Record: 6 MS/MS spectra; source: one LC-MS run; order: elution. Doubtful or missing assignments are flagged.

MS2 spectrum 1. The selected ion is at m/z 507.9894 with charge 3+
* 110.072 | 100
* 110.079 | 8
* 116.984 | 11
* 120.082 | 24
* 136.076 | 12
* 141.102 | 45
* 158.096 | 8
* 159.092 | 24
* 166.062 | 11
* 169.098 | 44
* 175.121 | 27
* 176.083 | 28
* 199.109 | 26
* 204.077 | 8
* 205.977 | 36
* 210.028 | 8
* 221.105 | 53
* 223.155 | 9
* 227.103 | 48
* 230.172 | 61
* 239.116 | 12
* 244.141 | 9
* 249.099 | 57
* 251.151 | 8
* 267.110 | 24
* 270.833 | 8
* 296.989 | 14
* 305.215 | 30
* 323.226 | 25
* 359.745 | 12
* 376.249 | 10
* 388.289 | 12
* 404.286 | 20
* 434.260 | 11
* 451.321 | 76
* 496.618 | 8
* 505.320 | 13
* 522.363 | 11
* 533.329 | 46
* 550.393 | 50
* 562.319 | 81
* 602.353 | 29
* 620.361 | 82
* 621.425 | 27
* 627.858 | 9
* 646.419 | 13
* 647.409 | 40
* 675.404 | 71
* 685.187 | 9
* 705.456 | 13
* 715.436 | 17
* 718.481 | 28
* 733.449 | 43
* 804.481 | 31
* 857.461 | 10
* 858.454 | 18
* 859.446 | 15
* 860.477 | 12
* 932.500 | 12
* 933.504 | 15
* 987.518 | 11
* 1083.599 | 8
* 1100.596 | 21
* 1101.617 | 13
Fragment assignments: 305.215 whole tag | 359.745 y4^2 | 404.286 b1 | 451.321 y1 | 533.329 b2 | 550.393 y2 | 602.353 b3-18 | 620.361 b3 | 621.425 y3 | 715.436 b4-18 | 718.481 y4 | 733.449 b4 | 804.481 b5
First choice: (+304.21)-VESLAPAVK(+304.21)
Posterior probability: 99%

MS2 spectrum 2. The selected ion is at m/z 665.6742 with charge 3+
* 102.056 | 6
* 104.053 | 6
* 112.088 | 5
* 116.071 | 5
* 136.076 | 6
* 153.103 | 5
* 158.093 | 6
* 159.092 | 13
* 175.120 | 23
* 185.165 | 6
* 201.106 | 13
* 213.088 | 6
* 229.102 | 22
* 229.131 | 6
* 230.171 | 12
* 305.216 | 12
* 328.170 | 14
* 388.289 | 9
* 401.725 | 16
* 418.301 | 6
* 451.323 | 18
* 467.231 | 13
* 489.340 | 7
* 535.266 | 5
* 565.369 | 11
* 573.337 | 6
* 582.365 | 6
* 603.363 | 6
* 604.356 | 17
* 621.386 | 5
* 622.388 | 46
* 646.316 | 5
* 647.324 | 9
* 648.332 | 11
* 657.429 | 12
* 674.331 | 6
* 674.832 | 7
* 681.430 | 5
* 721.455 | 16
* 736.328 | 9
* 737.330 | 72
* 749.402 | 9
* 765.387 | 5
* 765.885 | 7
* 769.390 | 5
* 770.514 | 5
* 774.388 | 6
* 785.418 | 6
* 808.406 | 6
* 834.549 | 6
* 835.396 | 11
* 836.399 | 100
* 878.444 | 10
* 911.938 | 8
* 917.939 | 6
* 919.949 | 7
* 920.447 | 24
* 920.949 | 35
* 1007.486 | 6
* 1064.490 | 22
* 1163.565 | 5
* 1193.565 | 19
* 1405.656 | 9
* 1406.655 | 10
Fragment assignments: 102.056 Imm-E | 104.053 Imm-M | 112.088 Imm-R-17 | 158.093 y1-17 | 159.092 Imm-W | 175.120 y1 | 229.131 y2-17 | 305.216 whole tag | 401.725 b4^2 | 535.266 y5 | 573.337 b2-17 | 674.331 b8^2 | 674.832 b8^2+i | 749.402 y7 | 765.387 b10-18^2 | 765.885 b10-18^2+i | 774.388 b10^2 | 785.418 b4-17 | 878.444 y8 | 1007.486 y9 | 1193.565 y10 | 1405.656 y12 | 1406.655 y12+i
First choice: (+304.21)-ERPDWEETLSAMAR
Posterior probability: 99%
Likely co-fragmented peptide: (+304.21)-DSDDVPMVLVGNK(+304.21), charge 3, m/z 666.37; its peaks: 451.323 y1 | 565.369 y2 | 622.388 y3 | 721.455 y4 | 737.330 b4 | 836.399 b5 | 1064.490 b7 | 1163.565 b8

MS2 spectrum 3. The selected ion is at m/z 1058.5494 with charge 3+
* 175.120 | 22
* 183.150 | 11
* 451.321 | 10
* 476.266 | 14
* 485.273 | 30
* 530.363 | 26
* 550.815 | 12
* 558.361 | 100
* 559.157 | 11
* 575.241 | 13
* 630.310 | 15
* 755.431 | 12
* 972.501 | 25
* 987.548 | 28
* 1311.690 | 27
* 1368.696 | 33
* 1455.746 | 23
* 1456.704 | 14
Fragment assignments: 175.120 y1 | 530.363 a3 | 558.361 b3 | 755.431 y7 | 972.501 y9 | 987.548 b8 | 1311.690 y12 | 1368.696 y13 | 1455.746 y14
First choice: (+304.21)-GPVPSTSGLSSEMLASGPIEGC(+57.02)PLLAGER
Posterior probability: 90%

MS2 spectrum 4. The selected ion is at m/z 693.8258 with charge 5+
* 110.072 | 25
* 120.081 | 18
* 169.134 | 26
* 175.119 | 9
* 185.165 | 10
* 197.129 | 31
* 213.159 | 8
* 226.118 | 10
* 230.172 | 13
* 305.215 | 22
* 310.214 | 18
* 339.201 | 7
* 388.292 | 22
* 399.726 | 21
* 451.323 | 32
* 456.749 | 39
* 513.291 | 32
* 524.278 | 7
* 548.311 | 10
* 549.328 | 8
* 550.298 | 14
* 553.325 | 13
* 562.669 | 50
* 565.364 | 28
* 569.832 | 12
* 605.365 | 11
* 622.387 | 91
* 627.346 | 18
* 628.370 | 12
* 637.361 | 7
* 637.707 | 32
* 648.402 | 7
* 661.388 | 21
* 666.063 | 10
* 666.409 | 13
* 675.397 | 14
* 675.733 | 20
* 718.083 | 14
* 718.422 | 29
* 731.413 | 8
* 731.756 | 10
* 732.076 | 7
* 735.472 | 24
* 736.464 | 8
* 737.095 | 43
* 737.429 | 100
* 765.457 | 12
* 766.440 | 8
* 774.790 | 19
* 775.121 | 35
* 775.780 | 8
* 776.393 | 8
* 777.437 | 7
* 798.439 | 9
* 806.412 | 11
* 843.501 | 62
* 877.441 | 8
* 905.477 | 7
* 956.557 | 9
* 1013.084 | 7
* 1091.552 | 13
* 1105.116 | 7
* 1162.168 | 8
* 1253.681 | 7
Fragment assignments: 110.072 Imm-H | 169.134 int(PV-28) | 185.165 int(VL-28) | 197.129 int(PV) | 213.159 int(VL) | 226.118 int(PQ) | 305.215 whole tag | 310.214 int(IPV) | 399.726 b4^2 | 451.323 y1 | 456.749 b5^2 | 513.291 b6^2 | 562.669 b9^3 | 565.364 y2 | 569.832 b7^2 | 605.365 y3-17 | 622.387 y3 | 627.346 b8^2 | 637.707 b11^3 | 661.388 b3 | 675.397 b12^3 | 675.733 b12^3+i | 718.083 b13^3 | 718.422 b13^3+i | 735.472 y4 | 737.095 b14^3 | 737.429 b14^3+i | 774.790 b15^3 | 775.121 b15^3+i | 798.439 b4 | 843.501 b9^2 | 1253.681 b8
First choice: (+304.21)-NELHNLLDK(+304.21)PQLQGIPVLVLGNK(+304.21)
Posterior probability: 99%

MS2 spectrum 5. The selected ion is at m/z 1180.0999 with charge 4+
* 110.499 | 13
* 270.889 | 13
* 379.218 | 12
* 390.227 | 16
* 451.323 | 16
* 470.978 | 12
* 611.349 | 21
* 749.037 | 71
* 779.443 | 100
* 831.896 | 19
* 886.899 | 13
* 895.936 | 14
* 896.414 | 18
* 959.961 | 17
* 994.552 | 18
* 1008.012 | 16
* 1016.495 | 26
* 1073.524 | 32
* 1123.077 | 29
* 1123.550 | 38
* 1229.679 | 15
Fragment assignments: 390.227 y4^2 | 451.323 y1 | 611.349 y2 | 779.443 y4 | 831.896 b10^2 | 895.936 b11^2 | 959.961 b12^2 | 1016.495 b13^2 | 1073.524 b14^2 | 1123.077 b15^2 | 1123.550 b6-17
First choice: (+304.21)-EWYQQTHEQQQQLNVLVLASSSTVVMQDESFPAC(+57.02)K(+304.21)
Posterior probability: 60%

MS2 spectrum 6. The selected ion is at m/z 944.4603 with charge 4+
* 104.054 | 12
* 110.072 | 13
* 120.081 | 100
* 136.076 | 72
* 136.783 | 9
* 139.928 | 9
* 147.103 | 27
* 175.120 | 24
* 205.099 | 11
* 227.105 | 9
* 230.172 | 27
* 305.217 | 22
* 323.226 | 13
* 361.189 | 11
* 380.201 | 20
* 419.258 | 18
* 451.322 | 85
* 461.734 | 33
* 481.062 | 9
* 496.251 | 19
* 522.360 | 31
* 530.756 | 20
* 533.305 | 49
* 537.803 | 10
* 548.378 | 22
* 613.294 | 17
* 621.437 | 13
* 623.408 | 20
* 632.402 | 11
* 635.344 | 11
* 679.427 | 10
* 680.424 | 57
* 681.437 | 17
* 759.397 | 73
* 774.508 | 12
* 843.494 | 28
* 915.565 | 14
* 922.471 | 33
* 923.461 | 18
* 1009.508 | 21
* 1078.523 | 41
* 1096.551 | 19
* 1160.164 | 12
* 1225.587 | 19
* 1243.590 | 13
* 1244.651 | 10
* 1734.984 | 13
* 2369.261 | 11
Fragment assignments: 104.054 Imm-M | 120.081 Imm-F | 136.076 Imm-Y | 205.099 int(FG) | 227.105 int(PE) | 305.217 whole tag | 419.258 b1 | 451.322 y1 | 522.360 y2 | 533.305 b2 | 623.408 y3 | 680.424 y4 | 759.397 b4 | 843.494 y5 | 922.471 b5 | 1009.508 b6 | 1078.523 b7-18 | 1225.587 b8-18 | 1243.590 b8 | 1244.651 y10
First choice: (+304.21)-NNPEYSSFFGVM(+15.99)GASSAMVFSAMGAAYGTAK(+304.21)
Posterior probability: 40%
Other possibilities: (+304.21)-NNPEYSSFFGVMGASSAM(+15.99)VFSAMGAAYGTAK(+304.21) [30%]; (+304.21)-NNPEYSSFFGVMGASSAMVFSAM(+15.99)GAAYGTAK(+304.21) [20%]

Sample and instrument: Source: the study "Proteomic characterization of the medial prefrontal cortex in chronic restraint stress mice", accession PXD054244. The sample was sourced from Mus musculus. Conditions of this sample: material: medial prefrontal cortex. Protease for the digest: trypsin. The data come from Orbitrap Fusion Lumos.